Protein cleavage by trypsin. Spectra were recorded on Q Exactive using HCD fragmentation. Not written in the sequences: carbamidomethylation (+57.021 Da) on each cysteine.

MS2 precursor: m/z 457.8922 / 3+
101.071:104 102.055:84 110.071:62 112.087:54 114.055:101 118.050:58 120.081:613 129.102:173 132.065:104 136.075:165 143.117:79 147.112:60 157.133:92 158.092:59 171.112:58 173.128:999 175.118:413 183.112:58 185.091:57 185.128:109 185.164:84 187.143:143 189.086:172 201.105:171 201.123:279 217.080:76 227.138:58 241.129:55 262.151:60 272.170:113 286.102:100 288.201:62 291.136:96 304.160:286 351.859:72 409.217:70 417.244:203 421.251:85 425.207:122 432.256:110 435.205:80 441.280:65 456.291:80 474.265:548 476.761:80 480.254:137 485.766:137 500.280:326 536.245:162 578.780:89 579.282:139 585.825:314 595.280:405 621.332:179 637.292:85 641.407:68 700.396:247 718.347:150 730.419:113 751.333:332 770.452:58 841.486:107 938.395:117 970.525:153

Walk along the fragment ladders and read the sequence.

Given a precursor m/z of 457.8922 and a charge of 3+, the neutral mass equals 1370.655 Da.

For the y series, read from the C-terminus and start from water plus a proton (19.018):
y1 175.118: +156.100 = R
y2 304.160: +129.042 = E
y3 417.244: +113.084 = L/I
y4 474.265: +57.021 = G
y5 621.332: +147.067 = F
From the last y ion to the whole peptide (MH+): 750.33 = a gap (residues unknown)

b ladder from the N-terminus, baseline proton = 1.007:
b(n) 536.245: +535.238 = a gap (residues unknown)
b(n) 637.292: +101.047 = T
b(n) 751.333: +114.041 = N

Putting the steps together: <535.238>TNFGLER. This is not a full sequence. Mass does not tell L from I, so L stands for either.

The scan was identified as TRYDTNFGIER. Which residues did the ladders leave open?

The gap of 535.238 is TRYD, calculated 535.239.
The peptide's calculated mass is 1370.658 Da.

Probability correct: 99%
What each peak is: 175.118 y1 | 304.160 y2 | 417.244 y3 | 474.265 y4 | 621.332 y5 | 536.245 b4 | 637.292 b5 | 751.333 b6 | 158.092 y1-NH3 | 718.347 y6-NH3 | 241.129 b2-NH3 | 938.395 b8-NH3 | 102.055 imm E | 112.087 imm R-NH3 | 120.081 imm F | 136.075 imm Y